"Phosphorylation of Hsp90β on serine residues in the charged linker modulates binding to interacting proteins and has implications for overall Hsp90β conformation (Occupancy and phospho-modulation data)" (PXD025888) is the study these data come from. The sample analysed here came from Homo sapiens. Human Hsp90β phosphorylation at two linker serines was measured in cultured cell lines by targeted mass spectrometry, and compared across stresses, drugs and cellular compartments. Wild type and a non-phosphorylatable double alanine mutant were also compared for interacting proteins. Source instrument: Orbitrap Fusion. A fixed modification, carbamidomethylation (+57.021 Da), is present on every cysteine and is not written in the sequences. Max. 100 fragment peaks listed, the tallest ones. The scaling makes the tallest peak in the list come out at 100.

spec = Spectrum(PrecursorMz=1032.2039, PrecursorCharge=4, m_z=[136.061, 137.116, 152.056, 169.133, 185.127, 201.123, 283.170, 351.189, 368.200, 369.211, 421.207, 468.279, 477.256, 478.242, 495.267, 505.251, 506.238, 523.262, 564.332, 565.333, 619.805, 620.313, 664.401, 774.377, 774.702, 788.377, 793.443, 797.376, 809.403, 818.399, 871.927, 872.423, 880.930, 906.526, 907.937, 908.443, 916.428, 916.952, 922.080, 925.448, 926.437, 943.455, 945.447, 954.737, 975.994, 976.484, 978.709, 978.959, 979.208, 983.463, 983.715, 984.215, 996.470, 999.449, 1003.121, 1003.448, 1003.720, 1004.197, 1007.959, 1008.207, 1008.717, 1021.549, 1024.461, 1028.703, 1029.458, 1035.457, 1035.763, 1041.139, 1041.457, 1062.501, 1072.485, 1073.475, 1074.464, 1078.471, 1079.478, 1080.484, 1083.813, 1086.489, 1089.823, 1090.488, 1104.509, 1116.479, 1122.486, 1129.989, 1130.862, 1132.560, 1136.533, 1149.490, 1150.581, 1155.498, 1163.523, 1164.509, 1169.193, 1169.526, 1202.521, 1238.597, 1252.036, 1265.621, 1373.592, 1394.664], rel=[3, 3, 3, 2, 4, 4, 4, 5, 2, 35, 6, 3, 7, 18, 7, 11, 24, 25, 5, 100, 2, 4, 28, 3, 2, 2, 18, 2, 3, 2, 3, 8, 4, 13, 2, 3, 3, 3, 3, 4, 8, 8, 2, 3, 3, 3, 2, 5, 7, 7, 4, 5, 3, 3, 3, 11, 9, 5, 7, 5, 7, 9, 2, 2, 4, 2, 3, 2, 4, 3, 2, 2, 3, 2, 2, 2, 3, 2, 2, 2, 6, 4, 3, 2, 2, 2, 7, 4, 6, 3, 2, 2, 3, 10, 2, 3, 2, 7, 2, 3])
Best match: unidentified
Neutral mass: 4124.786 Da